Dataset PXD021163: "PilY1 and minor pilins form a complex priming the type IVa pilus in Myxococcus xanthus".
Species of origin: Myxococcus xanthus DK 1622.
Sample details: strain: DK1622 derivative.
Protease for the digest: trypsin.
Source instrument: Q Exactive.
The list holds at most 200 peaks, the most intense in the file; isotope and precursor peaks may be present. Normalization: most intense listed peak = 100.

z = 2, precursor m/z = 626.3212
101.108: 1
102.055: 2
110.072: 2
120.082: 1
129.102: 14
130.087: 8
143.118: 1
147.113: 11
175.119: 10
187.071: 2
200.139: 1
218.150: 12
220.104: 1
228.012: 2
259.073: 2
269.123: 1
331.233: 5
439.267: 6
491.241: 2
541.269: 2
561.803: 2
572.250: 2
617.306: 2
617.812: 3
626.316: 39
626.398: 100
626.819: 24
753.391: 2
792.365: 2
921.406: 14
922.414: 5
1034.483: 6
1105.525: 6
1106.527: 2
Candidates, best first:
1) ERYQSAGELAK (99%)
PTMs: none
Precursor error: +1.9 ppm
Explained intensity: 34%
Cleavages seen: 5 of 10
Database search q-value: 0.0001
From protein: non-specific serine/threonine protein kinase (MXAN_1234, Q1DCY0)
Protein positions: 342-352
Measured neutral mass: 1250.628 Da
Stretches of unproven order: R2-G7
Fragment ions: 147.113 is y1, 218.150 is y2, 331.233 is y3, 561.803 is y10++, 792.365 is b7, 921.406 is b8, 1034.483 is b9, 1105.525 is b10, 129.102 is y1-H2O, 130.087 is y1-NH3, 200.139 is y2-H2O, 269.123 is b2-NH3, 102.055 is a1, 617.306 is parent-H2O++, 617.812 is parent-NH3++, 187.071 is GE internal, 101.108 is imm K, 922.414 is b8 M+1, 1106.527 is b10 M+1